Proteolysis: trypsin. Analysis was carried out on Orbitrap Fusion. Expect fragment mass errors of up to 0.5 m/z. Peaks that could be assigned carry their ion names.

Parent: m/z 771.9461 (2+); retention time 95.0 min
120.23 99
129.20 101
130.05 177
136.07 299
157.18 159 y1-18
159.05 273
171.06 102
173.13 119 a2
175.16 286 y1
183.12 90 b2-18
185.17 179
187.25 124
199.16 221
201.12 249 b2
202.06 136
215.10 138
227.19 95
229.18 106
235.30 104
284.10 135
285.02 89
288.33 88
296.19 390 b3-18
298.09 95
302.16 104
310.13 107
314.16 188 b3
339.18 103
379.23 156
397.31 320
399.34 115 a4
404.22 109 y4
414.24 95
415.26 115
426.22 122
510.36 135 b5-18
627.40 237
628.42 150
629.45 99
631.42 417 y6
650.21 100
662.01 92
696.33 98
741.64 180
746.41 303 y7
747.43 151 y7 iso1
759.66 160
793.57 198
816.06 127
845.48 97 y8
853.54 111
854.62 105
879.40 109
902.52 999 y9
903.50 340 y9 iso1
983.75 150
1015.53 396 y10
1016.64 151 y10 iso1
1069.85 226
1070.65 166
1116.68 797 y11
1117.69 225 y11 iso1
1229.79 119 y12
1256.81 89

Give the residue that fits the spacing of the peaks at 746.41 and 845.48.
gap=99.07; residue=valine (V); residue mass=99.07

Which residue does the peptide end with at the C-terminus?
R, arginine.

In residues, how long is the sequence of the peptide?
A total of 15 residues.

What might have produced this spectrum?
ISLITLGVDNLAASR
Estimated confidence: secure, 99%

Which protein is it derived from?
Glyoxalase/bleomycin resistance protein/dioxygenase (MSMEG_1021, A0QR82), residues 5 to 19.